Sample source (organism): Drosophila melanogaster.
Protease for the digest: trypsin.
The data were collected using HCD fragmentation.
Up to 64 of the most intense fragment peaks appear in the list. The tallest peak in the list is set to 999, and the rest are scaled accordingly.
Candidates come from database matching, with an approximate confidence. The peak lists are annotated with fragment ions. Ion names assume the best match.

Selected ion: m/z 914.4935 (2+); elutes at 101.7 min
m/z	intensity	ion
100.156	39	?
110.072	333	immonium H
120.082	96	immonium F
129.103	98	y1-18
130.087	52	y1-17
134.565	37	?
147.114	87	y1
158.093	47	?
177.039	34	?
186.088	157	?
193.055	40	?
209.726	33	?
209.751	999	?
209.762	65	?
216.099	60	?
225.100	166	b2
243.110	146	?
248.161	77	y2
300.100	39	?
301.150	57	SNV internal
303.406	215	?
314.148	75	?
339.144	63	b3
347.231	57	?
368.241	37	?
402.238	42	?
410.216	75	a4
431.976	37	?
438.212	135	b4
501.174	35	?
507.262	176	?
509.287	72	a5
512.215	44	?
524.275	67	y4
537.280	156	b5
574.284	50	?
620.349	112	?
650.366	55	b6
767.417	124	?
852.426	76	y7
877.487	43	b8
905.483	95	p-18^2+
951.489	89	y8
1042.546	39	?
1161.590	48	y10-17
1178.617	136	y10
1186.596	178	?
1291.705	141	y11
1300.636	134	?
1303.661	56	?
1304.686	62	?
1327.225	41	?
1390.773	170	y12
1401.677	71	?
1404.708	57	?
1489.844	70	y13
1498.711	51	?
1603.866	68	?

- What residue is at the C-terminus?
  The residue is lysine (K).

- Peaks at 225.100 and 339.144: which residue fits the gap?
  The separation is 114.044, consistent with asparagine (N) at residue mass 114.043.

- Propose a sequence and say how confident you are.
  1. HSNVVINLVGRDFETK	confident

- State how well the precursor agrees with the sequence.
  The mass error is +4.7 ppm, as the calculated m/z is 914.4892.

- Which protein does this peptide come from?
  NADH dehydrogenase [ubiquinone] 1 alpha subcomplex subunit 9, mitochondrial (CG6020-RA, A0A024E3A5), residues 132 to 147; the same sequence is also encoded elsewhere (other genes: 2).

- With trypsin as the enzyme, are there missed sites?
  The number of missed sites is 1: after R11.

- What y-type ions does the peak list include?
  y1, y2, y4, y7, y8, y10, y11, y12 and y13.